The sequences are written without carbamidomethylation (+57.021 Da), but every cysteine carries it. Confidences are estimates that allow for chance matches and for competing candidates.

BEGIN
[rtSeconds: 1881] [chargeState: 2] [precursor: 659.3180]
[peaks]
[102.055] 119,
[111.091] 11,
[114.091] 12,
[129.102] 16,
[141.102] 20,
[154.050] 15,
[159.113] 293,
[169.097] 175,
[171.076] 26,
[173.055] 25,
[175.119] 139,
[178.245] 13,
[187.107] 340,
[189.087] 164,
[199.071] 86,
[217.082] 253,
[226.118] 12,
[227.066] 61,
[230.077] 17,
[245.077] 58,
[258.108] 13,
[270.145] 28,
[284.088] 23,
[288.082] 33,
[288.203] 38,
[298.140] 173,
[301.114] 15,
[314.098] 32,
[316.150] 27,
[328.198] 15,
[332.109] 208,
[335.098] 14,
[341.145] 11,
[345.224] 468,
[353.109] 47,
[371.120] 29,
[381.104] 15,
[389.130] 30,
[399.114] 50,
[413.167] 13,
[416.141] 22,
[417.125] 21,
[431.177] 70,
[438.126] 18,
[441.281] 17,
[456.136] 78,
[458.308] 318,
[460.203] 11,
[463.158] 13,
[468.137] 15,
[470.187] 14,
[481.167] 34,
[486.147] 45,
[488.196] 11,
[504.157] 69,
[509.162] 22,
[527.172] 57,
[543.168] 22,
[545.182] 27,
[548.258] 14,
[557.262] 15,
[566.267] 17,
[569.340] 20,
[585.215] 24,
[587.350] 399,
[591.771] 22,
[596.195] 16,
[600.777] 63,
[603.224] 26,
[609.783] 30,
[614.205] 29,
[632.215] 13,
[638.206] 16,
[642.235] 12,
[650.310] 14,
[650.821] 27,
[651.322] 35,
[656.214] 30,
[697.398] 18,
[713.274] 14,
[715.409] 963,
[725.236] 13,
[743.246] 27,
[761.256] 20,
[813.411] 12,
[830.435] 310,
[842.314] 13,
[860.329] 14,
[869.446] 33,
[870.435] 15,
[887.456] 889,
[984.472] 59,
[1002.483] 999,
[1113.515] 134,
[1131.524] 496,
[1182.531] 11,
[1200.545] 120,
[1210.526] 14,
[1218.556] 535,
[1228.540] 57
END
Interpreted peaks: imm. E at 102.055, a2 at 159.113, b2-H2O at 169.097, int(DG) at 173.055, y1 at 175.119, b2 at 187.107, int(SE-CO) at 189.087, int(SE-H2O) at 199.071, int(SE) at 217.082, int(ED-H2O) at 227.066, int(GN[Deamidated]G) at 230.077, int(ED) at 245.077, int(GAE) at 258.108, int(DGN[Deamidated]) at 288.082, y2 at 288.203, b3-H2O at 298.140, int(GN[Deamidated]GA) at 301.114, int(SED-H2O) at 314.098, b3 at 316.150, y3-NH3 at 328.198, int(SED) at 332.109, y3 at 345.224, int(SEDG) at 389.130, b4-H2O at 413.167, int(EDGN[Deamidated]) at 417.125, b4 at 431.177, y4-NH3 at 441.281, y4 at 458.308, a5 at 460.203, b5-H2O at 470.187, b5 at 488.196, y11-H2O++ at 557.262, y11++ at 566.267, y5-H2O at 569.340, b6-H2O at 585.215, y5 at 587.350, y12-H2O++ at 600.777, b6 at 603.224, y12++ at 609.783, b7-H2O at 642.235, precursor-H2O++ at 650.310, y7-H2O at 697.398, b8-H2O at 713.274, y7 at 715.409, y8-NH3 at 813.411, y8 at 830.435, b9-H2O at 842.314, b9 at 860.329, y9-H2O at 869.446, y9-NH3 at 870.435, y9 at 887.456, y10-H2O at 984.472, y10 at 1002.483, y11-H2O at 1113.515, y11 at 1131.524, y12-H2O at 1200.545, y12 at 1218.556
Proposed peptide: VSEDGN[Deamidated]GAEIGLR, 99%
Precursor mass error: +0.5 ppm; Cleavages seen: 11 of 12; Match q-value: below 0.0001

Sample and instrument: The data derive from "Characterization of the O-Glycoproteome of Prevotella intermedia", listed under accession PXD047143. The sample was taken from Prevotella intermedia ATCC 25611 = DSM 20706. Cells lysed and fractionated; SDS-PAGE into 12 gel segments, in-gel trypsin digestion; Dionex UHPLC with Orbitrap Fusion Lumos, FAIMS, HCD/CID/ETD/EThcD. Sample conditions: strain: ATCC 25611. The digestion used trypsin. Measured on Orbitrap Fusion Lumos.